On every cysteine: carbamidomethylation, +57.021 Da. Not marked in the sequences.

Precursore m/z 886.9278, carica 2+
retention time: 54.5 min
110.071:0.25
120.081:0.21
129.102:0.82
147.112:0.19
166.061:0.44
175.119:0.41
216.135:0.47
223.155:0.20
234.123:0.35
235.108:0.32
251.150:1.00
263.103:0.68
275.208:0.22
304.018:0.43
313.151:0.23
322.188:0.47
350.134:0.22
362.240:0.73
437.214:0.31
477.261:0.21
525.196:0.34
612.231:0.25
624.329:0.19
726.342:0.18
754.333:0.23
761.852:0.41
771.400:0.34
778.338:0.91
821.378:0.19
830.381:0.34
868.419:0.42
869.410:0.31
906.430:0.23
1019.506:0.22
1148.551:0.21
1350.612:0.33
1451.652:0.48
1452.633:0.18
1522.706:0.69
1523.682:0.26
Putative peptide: IHATSDELKPEDFDR [0.99]
Elemental formula: C76H117N21O28
Error: +1.9 ppm
Explained intensity: 56%
Source protein: Oligoendopeptidase (pepF, A0AAI8QGY9)
Fragment matches:
110.071 imm H
120.081 imm F
175.119 y1+
223.155 a2+
235.108 int(DF-CO)
251.150 b2+
263.103 int(DF)
322.188 b3+
437.214 y3+
726.342 y12++
754.333 b7+
761.852 y13++
778.338 y6+
821.378 y14-H2O++
830.381 y14++
906.430 y7+
1019.506 y8+
1148.551 y9+
1350.612 y11+
1451.652 y12+
1522.706 y13+

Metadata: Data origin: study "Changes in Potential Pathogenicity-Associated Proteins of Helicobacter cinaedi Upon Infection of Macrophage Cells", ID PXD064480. The origin of the sample is Helicobacter cinaedi CCUG 18818 = ATCC BAA-847. The sample: strain: ATCC BAA-847. enzyme=trypsin. Spectrometer: Q Exactive HF.